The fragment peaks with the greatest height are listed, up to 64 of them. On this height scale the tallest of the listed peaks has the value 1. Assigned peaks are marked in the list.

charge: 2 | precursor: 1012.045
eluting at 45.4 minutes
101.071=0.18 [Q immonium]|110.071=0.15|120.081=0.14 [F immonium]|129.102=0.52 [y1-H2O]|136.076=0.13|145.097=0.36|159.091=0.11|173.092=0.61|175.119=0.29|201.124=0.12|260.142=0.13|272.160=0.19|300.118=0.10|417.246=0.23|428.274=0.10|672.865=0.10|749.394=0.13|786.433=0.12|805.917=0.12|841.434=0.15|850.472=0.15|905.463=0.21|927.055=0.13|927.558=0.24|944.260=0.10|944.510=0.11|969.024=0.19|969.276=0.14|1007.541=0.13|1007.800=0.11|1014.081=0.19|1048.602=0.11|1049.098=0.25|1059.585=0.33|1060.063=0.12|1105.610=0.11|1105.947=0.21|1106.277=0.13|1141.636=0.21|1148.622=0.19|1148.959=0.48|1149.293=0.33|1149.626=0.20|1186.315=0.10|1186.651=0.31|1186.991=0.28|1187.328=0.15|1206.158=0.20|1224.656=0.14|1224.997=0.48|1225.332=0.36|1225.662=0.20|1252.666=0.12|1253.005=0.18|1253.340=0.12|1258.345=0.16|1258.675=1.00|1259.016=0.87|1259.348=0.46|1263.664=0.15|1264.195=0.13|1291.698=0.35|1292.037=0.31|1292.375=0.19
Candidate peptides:
1) FAMKLDDLDDVMKILQK, 0.60
2) TFQNKTRLYVSPWLNR, 0.10

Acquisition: The sample was prepared from Akkermansia muciniphila ATCC BAA-835. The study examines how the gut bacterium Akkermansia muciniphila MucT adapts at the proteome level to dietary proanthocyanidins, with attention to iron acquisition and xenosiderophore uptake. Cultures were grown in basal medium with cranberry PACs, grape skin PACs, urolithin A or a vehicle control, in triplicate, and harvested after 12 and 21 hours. The sample: strain: MucT (ATCC BAA-835); material: cells; medium: basal medium; treatment: vehicle control; time: 21 h. Enzymatic digestion was performed using trypsin. Setup: Orbitrap Exploris 480, HCD.